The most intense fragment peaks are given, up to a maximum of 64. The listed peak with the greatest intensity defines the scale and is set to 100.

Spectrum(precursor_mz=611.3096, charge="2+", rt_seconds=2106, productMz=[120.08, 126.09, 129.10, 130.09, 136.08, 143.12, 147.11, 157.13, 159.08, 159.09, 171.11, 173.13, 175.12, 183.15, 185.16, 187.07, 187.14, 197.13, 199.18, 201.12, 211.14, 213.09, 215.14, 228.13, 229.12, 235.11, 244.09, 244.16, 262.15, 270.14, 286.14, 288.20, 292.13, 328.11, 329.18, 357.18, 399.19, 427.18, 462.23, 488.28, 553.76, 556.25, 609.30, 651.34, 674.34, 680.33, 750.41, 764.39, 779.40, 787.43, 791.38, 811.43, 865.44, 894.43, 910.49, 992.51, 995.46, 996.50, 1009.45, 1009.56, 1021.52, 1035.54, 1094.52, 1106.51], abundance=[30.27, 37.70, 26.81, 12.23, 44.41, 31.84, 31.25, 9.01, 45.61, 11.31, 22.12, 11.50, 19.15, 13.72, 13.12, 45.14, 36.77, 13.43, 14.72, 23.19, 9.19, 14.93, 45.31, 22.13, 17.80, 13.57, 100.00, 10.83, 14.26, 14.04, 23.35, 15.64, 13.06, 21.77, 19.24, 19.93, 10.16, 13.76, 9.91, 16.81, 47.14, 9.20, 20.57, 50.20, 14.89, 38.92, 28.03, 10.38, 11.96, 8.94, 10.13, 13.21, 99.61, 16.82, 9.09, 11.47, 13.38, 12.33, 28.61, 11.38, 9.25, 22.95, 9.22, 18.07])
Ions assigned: 147.11 y1+ +K, 488.28 y4+ +NQV, 651.34 y5+ +Y, 750.41 y6+ +V, 865.44 y7+ +D, 1035.54 y9+ +GL, 187.07 b2+ +DA, 244.09 b3+ +G, 357.18 b4+ +L, 129.10 y1-H2O+, 130.09 y1-NH3+, 159.08 a2+, 329.18 a4+, 286.14 int. GLD, 136.08 immonium Y
ID: DAGLDVYNQVK [very high, 99%]
Mods: none
Chemical formula: C53H84N14O19
Calculated monoisotopic mass: 1220.6037 Da
Error: +0.8 ppm
Observed mass: 1220.605 Da

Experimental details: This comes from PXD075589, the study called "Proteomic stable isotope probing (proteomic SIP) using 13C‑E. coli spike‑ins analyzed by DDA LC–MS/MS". The proteins had been digested by trypsin. Spectra from Orbitrap Fusion, fragmentation method HCD.